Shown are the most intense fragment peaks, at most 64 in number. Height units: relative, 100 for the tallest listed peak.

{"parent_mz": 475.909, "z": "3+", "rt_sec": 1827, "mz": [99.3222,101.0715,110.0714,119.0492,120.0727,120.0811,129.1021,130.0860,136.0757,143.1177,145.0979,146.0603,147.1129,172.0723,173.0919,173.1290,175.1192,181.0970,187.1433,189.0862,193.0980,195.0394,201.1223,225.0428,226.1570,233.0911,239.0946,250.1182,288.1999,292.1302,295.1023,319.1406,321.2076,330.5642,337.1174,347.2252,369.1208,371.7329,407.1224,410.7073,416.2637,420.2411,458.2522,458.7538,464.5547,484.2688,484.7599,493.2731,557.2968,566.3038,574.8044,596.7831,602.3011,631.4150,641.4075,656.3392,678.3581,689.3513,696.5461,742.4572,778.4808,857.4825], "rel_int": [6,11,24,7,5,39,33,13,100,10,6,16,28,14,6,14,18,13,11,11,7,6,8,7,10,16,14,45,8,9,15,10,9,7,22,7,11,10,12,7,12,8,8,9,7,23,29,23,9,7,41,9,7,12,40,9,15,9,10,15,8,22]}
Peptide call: NYYQDTPKQIR (near certain)
Bonds covered: 9 of 10; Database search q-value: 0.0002; Protein: Nucleolar protein 16 (Nop16, Q9CPT5); Neutral mass: 1424.705 Da
Labelled peaks: 136.0757 (imm Y), 250.1182 (a2), 574.8044 (y9++), 641.4075 (y5), 484.7599 (y8-NH3++), 484.2688 (y8-H2O++), 493.2731 (y8++), 857.4825 (y7), 175.1192 (y1), 742.4572 (y6), 416.2637 (y3), 101.0715 (imm Q), 371.7329 (y6++), 226.1570 (int(PK)), 321.2076 (y5++), 656.3392 (y10++), 292.1302 (int(YQ)), 420.2411 (y7-H2O++), 288.1999 (y2)

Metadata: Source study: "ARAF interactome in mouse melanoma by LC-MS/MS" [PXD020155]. The origin of the sample is Mus musculus. Sample details: strain: NRAS-mutated mouse melanoma cells; material: cultured melanoma cells; medium: HAM F-12 with 10% fetal bovine serum; extract: anti-ARAF immunoprecipitation, on-bead tryptic digest. Enzyme used for proteolysis: trypsin. Instrument used: Q Exactive HF-X. Fragmentation used: HCD.